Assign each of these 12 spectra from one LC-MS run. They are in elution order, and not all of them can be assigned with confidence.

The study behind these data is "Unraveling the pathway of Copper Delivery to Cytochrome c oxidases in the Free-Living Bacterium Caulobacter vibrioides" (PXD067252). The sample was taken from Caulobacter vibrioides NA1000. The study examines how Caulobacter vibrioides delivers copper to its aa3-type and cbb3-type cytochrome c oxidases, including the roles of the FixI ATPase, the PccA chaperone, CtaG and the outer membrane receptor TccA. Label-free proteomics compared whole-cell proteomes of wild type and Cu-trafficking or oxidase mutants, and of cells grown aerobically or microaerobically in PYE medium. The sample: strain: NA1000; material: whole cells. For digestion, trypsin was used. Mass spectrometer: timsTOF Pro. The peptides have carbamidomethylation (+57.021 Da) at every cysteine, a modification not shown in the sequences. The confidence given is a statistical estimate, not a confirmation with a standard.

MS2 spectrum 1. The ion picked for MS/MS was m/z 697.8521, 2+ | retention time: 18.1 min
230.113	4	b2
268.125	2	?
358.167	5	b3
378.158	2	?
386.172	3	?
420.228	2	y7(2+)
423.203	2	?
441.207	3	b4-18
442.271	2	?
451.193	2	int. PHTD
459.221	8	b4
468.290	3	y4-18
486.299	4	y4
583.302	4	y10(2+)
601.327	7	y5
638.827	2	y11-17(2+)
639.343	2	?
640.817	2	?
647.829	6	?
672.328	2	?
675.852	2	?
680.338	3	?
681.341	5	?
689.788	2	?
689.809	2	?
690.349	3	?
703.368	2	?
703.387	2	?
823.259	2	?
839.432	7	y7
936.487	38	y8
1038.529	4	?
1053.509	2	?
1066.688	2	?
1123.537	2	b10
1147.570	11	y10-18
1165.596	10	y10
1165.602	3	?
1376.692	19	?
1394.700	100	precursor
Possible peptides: {"TQQTPHTDLTPR": "99%"}

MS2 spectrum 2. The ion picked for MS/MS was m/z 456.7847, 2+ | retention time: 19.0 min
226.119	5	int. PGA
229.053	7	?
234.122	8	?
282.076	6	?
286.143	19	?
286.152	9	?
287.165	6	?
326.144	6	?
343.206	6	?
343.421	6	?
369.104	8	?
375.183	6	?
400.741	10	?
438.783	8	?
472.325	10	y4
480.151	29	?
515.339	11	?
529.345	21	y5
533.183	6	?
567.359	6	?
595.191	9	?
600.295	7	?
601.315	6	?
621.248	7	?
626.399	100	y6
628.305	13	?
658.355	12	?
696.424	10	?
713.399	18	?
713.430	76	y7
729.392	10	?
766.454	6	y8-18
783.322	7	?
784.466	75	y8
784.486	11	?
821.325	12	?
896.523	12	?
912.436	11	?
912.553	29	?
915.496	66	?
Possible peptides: {"KASPGAILR": "99%"}

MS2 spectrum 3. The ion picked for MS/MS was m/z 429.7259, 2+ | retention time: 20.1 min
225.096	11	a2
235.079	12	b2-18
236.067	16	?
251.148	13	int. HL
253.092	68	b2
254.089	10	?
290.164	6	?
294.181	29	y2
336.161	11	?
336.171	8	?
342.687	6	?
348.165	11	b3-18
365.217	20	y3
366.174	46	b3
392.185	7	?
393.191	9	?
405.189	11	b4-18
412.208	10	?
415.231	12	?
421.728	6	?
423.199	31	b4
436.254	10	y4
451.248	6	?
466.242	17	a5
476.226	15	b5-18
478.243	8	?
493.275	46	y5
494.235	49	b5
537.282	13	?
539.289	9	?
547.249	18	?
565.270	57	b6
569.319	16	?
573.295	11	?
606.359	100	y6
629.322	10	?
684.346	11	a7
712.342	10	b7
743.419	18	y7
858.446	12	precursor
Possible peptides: {"DHLGAAFK": "99%"}

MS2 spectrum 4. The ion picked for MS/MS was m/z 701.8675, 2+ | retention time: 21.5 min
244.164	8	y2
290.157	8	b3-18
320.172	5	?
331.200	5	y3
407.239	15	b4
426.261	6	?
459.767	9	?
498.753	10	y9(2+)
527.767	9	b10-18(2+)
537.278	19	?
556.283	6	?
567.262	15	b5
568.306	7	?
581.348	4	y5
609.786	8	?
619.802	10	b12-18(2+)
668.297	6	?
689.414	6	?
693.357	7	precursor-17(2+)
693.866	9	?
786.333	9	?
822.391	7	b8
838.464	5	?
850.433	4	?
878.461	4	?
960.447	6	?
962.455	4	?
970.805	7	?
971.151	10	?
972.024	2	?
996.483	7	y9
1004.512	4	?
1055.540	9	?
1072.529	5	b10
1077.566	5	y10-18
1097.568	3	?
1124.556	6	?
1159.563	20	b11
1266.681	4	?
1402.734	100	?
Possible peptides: {"HGLVCPSAHISPK": "90%"}

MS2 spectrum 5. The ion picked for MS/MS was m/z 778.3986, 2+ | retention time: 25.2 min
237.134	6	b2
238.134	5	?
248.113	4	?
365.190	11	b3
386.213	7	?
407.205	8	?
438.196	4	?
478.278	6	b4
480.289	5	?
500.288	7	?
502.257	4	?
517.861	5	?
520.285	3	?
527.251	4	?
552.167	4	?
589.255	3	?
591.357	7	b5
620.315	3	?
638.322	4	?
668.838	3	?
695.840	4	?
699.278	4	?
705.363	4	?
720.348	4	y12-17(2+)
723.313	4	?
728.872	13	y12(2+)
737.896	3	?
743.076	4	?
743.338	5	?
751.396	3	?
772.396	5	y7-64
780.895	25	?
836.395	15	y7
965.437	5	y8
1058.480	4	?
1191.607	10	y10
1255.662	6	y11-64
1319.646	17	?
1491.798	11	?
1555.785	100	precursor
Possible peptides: {"VHQILEGTNEIM[+15.9949]R": "99%"}

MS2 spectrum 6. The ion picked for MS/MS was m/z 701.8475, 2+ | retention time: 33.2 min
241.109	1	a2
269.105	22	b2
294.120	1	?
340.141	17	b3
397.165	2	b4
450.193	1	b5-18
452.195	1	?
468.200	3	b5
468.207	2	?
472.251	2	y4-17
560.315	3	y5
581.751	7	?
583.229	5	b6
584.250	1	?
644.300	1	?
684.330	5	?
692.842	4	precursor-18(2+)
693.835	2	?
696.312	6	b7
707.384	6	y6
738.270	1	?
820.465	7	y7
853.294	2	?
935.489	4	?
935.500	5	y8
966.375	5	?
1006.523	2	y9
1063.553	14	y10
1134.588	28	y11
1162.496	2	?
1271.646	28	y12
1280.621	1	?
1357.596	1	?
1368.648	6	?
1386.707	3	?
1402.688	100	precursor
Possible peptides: {"MHAGADLFANVTR": "99%"}

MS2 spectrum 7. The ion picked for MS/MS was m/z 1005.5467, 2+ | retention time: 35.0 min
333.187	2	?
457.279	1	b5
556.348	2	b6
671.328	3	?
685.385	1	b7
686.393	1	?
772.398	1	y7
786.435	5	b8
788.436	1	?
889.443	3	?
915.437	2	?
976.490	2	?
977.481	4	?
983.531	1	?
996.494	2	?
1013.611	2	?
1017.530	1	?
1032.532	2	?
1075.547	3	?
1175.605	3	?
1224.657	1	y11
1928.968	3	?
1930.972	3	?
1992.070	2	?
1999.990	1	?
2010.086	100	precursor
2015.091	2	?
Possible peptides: {"LKGSAVETPLIESPALNDR": "90%"}

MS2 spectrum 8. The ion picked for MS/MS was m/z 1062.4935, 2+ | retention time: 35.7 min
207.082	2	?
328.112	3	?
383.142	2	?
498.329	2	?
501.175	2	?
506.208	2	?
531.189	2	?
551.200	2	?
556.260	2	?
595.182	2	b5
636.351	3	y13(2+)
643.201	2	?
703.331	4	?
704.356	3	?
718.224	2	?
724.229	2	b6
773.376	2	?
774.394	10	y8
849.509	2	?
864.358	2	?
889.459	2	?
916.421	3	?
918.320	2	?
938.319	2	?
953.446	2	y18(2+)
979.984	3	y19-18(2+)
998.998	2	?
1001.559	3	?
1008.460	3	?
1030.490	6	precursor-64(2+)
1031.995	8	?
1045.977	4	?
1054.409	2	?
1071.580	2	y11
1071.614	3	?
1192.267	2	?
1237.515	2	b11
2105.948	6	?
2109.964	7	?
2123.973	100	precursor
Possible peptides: {"M[+15.9949]AM[+15.9949]NDEETVALIAGGHTFGK": "90%"}

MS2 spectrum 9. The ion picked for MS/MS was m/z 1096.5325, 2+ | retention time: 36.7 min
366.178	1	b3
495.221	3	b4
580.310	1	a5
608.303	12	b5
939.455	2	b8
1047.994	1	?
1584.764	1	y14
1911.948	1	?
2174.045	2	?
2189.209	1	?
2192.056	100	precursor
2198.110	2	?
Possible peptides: {"VHEELPYAATVETTAFEER": "60%", "anything else": "40%"}

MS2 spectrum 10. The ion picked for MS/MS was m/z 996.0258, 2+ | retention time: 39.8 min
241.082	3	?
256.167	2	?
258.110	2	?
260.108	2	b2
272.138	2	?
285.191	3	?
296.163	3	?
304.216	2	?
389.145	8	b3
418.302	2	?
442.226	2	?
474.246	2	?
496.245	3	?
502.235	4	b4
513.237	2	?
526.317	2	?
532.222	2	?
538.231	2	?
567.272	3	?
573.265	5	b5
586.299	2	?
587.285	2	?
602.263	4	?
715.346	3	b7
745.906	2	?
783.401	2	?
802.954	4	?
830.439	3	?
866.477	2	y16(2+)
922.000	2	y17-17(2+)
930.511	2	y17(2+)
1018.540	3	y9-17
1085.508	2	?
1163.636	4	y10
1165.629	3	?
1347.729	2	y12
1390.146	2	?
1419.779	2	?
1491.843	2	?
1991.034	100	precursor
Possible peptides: {"MQEIAAAIQEGAQAYLKR": "90%"}

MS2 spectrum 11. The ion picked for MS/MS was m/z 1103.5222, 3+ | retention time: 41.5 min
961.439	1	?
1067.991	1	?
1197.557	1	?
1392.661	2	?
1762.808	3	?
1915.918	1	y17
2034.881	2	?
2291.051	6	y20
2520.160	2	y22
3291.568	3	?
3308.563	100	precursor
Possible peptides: {"VGLAGEYVQTPYDPLTQTFQGDGLTHDETR": "60%", "anything else": "40%"}

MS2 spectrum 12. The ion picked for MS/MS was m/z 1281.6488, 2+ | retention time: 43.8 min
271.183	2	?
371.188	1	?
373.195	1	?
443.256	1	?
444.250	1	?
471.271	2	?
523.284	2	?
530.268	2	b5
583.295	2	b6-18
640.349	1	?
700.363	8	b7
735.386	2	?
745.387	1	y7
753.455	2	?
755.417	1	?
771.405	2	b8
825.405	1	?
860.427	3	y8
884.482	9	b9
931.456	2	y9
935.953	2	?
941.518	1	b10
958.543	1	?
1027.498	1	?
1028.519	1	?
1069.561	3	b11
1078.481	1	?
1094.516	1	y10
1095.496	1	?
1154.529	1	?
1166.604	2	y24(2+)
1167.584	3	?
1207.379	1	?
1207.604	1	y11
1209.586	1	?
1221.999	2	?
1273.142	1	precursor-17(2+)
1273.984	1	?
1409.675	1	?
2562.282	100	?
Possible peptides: {"VMPTTAVAIGQGAASLYADDAEALAR": "90%"}